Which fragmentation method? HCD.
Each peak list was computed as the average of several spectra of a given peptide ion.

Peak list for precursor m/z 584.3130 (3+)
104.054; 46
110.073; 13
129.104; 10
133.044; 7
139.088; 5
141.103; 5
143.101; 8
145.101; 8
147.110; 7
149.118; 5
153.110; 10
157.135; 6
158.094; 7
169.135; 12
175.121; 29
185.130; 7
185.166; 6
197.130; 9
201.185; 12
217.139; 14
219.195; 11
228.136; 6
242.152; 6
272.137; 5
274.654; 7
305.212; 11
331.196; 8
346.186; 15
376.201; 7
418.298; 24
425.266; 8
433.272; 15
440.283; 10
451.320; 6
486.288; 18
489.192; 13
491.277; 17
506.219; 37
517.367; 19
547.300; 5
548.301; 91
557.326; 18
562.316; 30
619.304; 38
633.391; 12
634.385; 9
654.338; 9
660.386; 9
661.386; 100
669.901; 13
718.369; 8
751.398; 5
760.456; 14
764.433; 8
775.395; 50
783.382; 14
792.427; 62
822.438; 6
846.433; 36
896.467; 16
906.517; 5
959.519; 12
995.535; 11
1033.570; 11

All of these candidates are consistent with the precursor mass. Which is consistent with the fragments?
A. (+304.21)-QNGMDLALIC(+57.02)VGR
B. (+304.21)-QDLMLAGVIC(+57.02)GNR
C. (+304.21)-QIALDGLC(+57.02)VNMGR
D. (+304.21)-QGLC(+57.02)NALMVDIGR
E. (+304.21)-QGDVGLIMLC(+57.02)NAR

B
Count of matched b and y ions: 4 for A, 13 for B, 2 for C, 2 for D and 2 for E.

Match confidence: secure, 99%
Annotated peaks: [(104.05, "imm(M)"), (133.04, "imm(C(cam))"), (157.14, "LA-CO internal"), (158.09, "y(1)-NH3"), (175.12, "y(1)"), (185.13, "LA internal"), (228.14, "AGV internal"), (242.15, "LAG internal"), (272.14, "y(2)-NH3"), (305.21, "cleaved tag"), (346.19, "y(3)"), (433.27, "b(1)"), (489.19, "y(4)-NH3"), (506.22, "y(4)"), (548.30, "b(2)"), (619.30, "y(5)"), (633.39, "a(3)"), (634.39, "a(3) M+1"), (661.39, "b(3)"), (718.37, "y(6)"), (764.43, "a(4)"), (775.40, "y(7)"), (792.43, "b(4)"), (846.43, "y(8)"), (959.52, "y(9)"), (1033.57, "b(7)")]